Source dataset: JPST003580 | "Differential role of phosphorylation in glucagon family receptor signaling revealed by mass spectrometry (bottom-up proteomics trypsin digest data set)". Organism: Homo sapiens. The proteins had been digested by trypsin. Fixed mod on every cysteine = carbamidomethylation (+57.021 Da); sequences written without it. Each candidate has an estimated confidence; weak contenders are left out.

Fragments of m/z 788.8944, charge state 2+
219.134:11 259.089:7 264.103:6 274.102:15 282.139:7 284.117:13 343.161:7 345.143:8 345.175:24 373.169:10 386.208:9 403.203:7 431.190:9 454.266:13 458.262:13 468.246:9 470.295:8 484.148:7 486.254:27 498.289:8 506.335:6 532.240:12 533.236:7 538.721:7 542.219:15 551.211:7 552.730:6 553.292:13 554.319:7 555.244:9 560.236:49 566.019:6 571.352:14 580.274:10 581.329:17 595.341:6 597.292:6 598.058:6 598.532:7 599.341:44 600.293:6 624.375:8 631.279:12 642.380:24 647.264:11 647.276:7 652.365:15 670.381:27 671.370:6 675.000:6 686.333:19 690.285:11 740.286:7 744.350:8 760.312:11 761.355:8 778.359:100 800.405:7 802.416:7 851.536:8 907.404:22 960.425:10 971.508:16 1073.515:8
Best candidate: TGDVLLAEPADFESL
P(correct): 0.99
Modified residues: none | Chemical formula: C70H109N15O26 | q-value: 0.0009 | Source protein: Probable ATP-dependent RNA helicase DDX20 (DDX20, Q9UHI6) | Location: 53-67 | Organism: Homo sapiens | Peptide ends: one end was not made by the enzyme | Residues whose order the peaks leave open: T1-D3, P9-E13, S14-L15
Peak identities:
778.359	y7
560.236	int PADFE
599.341	b6
670.381	b7
486.254	b5
642.380	a7
345.175	a4
907.404	y8
581.329	b6-18
274.102	b3
652.365	b7-18
458.262	a5
647.264	int PADFES
219.134	y2
373.169	b4
960.425	y9-18
431.190	int PADF
468.246	b5-18
1073.515	y10-18